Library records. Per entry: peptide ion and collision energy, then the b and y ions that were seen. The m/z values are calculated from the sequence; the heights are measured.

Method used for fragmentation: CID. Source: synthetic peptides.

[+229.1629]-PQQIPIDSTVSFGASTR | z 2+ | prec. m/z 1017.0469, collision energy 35
363.199 3 y3
434.236 2 y4
455.282 14 b2
463.241 2 y9 2+
491.257 3 y5
564.270 1 y11 2+
583.340 65 b3
620.812 2 y12 2+
638.326 4 y6
669.338 7 y13 2+
696.424 58 b4
725.358 8 y7
725.880 2 y14 2+
789.910 1 y15 2+
793.477 4 b5
824.426 4 y8
853.939 2 y16 2+
906.561 5 b6
925.474 6 y9
1021.588 7 b7
1108.620 2 b8
1127.533 7 y11
1209.668 4 b9
1240.617 2 y12
1308.736 4 b10
1337.670 100 y13
1395.768 3 b11
1450.754 10 y14
1542.837 2 b12
1578.812 4 y15
1599.858 2 b13
1858.975 5 b16

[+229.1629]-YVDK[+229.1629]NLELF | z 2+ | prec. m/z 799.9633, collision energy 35
279.170 1 y2
393.234 5 b1
482.797 3 b4 2+
492.302 4 b2
539.818 13 b5 2+
596.361 18 b6 2+
603.850 15 y8 2+
607.329 29 b3
635.340 2 y5
660.882 100 b7 2+
717.424 97 b8 2+
992.598 23 y6
1078.630 1 b5
1107.625 5 y7
1191.714 1 b6
1206.693 6 y8
1320.756 2 b7

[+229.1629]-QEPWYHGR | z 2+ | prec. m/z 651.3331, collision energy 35
232.140 2 y2
358.229 24 b1
359.675 3 y5 2+
369.199 6 y3
472.722 2 y7 2+
487.271 62 b2
532.263 7 y4
535.766 16 b6 2+
564.277 9 b7 2+
584.324 5 b3
718.342 3 y5
770.403 16 b4
815.395 100 y6
933.467 33 b5
944.437 19 y7
1070.526 6 b6
1127.547 13 b7

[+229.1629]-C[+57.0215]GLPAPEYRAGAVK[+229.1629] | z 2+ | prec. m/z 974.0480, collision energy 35
376.276 14 y1
390.201 18 b1
447.222 39 b2
475.344 2 y2
497.306 3 y7 2+
546.381 4 y3
560.306 73 b3
561.827 5 y8 2+
603.403 6 y4
610.353 8 y9 2+
637.332 2 b9 2+
645.872 3 y10 2+
657.359 5 b4
672.850 2 b10 2+
674.440 10 y5
694.398 19 y11 2+
701.361 6 b11 2+
728.396 26 b5
736.880 7 b12 2+
750.940 3 y12 2+
779.451 11 y13 2+
786.414 16 b13 2+
825.449 2 b6
830.541 4 y6
954.492 29 b7
993.604 50 y7
1117.555 2 b8
1122.647 3 y8
1219.700 31 y9
1273.656 6 b9
1290.737 6 y10
1344.693 2 b10
1387.790 100 y11
1401.715 2 b11
1472.752 2 b12
1500.874 5 y12
1557.895 11 y13
1571.820 8 b13

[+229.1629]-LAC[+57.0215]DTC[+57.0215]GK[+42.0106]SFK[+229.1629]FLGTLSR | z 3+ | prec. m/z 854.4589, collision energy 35
343.254 10 b1
375.235 2 y3
414.291 9 b2
476.283 2 y4
533.304 8 y5
574.322 4 b3
575.861 4 y8 2+
589.281 1 b8 2+
632.797 1 b9 2+
646.388 7 y6
649.395 8 y9 2+
689.349 55 b4
692.911 8 y10 2+
706.331 2 b10 2+
777.964 7 y11 2+
790.397 10 b5
793.457 12 y7
806.475 9 y12 2+
884.960 17 b11 2+
886.490 12 y13 2+
937.014 100 y14 2+
950.427 9 b6
958.494 14 b12 2+
994.527 11 y15 2+
1007.449 6 b7
1015.036 9 b13 2+
1043.547 9 b14 2+
1074.543 22 y16 2+
1094.071 15 b15 2+
1110.061 38 y17 2+
1150.715 9 y8
1177.554 5 b8
1194.129 23 b17 2+
1264.586 2 b9
1297.783 4 y9
1384.815 3 y10
1411.655 2 b10
1554.921 1 y11
1611.942 2 y12

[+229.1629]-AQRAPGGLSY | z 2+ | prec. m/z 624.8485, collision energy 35
182.081 4 y1
269.113 16 y2
301.207 9 b1
377.232 2 b5 2+
405.743 5 b6 2+
429.266 9 b2
434.254 19 b7 2+
490.796 42 b8 2+
534.312 100 b9 2+
585.367 28 b3
593.293 58 y6
656.404 18 b4
664.330 11 y7
810.478 4 b6
820.431 9 y8
867.500 7 b7
948.490 14 y9
980.584 16 b8
1067.616 4 b9

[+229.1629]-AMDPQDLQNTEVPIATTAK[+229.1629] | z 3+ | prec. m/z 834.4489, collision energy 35
376.276 30 y1
447.313 25 y2
465.795 25 y7 2+
515.329 10 y8 2+
547.275 10 b3
548.361 10 y3
649.408 20 y4
720.445 15 y5
772.386 10 b5
807.967 25 y13 2+
887.413 10 b6
929.510 5 y15 2+
930.582 100 y7
1000.497 15 b7
1029.651 10 y8
1101.070 5 y18 2+
1128.556 15 b8
1242.599 5 b9
1571.757 20 b12

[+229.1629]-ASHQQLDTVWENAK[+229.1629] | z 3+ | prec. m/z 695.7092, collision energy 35
327.182 2 b4 2+
376.276 21 y1
391.211 13 b5 2+
438.742 7 y5 2+
447.313 24 y2
505.267 22 b7 2+
525.298 5 b3
555.791 31 b8 2+
561.356 39 y3
596.314 100 y8 2+
605.325 58 b9 2+
652.856 1 y9 2+
653.357 5 b4
716.885 1 y10 2+
762.886 60 b11 2+
781.415 5 b5
819.907 26 b12 2+
855.426 44 b13 2+
876.478 70 y5
894.500 2 b6
975.546 7 y6
1009.526 3 b7
1076.594 5 y7
1110.574 1 b8
1191.621 4 y8
1209.642 7 b9

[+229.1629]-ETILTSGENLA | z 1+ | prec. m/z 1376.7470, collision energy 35
460.260 8 b2
573.345 21 b3
686.429 33 b4
787.476 29 b5
804.410 1 y8
874.508 16 b6
931.530 10 b7
1060.572 46 b8
1174.615 63 b9
1287.699 100 b10

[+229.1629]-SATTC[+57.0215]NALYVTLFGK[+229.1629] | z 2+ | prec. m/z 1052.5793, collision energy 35
317.202 7 b1
376.276 19 y1
388.239 14 b2
433.297 39 y2
489.287 22 b3
580.366 60 y3
590.335 13 b4
677.900 1 y10 2+
693.450 35 y4
750.365 17 b5
794.497 100 y5
808.439 2 y12 2+
864.408 34 b6
893.566 57 y6
894.482 20 y14 2+
935.445 94 b7
1056.629 7 y7